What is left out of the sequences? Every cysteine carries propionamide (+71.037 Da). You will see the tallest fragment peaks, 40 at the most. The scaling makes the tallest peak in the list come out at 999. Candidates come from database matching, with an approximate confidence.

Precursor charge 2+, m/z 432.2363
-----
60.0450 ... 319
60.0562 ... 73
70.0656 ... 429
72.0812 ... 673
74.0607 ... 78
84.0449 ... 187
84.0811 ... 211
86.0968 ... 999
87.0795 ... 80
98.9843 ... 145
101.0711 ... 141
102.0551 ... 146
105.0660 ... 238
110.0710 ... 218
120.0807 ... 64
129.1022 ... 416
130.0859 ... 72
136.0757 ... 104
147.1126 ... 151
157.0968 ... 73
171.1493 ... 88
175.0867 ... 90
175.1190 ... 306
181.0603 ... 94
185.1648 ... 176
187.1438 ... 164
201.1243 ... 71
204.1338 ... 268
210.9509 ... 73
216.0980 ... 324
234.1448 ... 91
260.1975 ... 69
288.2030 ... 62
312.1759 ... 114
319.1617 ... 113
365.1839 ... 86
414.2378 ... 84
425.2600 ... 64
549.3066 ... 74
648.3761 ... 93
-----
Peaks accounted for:
| m/z | ion |
|---|---|
| 60.0450 | a1+ |
| 72.0812 | Imm-V |
| 84.0449 | Imm-Q-NH3 |
| 84.0811 | Imm-K-NH3 |
| 86.0968 | Imm-L/I |
| 101.0711 | Imm-Q |
| 129.1022 | y1-H2O+ |
| 130.0859 | y1-NH3+ |
| 147.1126 | y1+ |
| 216.0980 | b2+ |
| 234.1448 | y2+ |
| 365.1839 | y3+ |
| 549.3066 | y5+ |
| 648.3761 | y6+ |
Call: SQVALMSK (very strong)
Cleavages seen: 5 of 7
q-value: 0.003
Protein match: Cytosolic beta-glucosidase (GBA3, A0A3Q1M378)
Species: Bos taurus

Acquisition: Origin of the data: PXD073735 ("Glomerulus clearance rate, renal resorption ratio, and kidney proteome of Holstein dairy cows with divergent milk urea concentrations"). Organism(s): Bos taurus. Sample conditions: strain: German Holstein; material: kidney cortex and medulla; medium: total mixed ration, 15% crude protein. Digestion: trypsin. These spectra were measured on Q Exactive HF.